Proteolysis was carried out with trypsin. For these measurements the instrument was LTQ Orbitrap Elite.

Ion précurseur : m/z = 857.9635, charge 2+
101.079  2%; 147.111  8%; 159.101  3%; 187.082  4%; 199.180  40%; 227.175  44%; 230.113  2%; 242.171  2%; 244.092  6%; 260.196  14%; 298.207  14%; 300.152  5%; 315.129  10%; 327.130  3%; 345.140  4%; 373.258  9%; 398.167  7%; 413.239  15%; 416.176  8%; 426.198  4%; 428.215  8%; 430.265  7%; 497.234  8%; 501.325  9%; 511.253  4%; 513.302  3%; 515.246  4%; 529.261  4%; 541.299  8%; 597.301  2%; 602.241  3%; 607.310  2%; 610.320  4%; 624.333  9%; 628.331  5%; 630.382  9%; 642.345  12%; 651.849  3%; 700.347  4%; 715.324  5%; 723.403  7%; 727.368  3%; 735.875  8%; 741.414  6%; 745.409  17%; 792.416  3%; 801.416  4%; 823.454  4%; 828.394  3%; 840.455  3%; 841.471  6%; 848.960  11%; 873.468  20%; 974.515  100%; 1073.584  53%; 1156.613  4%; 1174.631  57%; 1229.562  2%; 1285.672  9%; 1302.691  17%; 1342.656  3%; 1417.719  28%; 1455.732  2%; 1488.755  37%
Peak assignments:
147.11  y1+
260.20  y2+
630.38  y5+
745.41  y6+
873.47  y7+
974.52  y8+
1073.58  y9+
1174.63  y10+
1302.69  y11+
651.85  y11++
1417.72  y12+
1488.76  y13+
801.42  y14++
227.18  b2+
413.24  b4+
541.30  b5+
642.35  b6+
741.41  b7+
1342.66  b12+
1455.73  b13+
1156.61  y10-H2O+
1285.67  y11-NH3+
735.88  y13-H2O++
792.42  y14-H2O++
624.33  b6-H2O+
723.40  b7-H2O+
199.18  a2+
513.30  a5+
848.96  p-H2O++
230.11  QT internal
244.09  DQ internal
315.13  ADQ internal
327.13  DQT-H2O internal
345.14  DQT internal
416.18  ADQT internal
428.22  LADQ internal
Call: LLADQTVTQDEQILK - secure
Modified residues: none | Elemental formula: C74H127N19O27 | Calculated monoisotopic mass: 1713.9149 Da | Precursor mass error: -1.4 ppm | Backbone bonds with an ion: 13 of 14 | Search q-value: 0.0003 | Protein: Uncharacterized protein (POCTA_138.1.T1070186, A0A8S1WZQ4) | Location: 1083-1097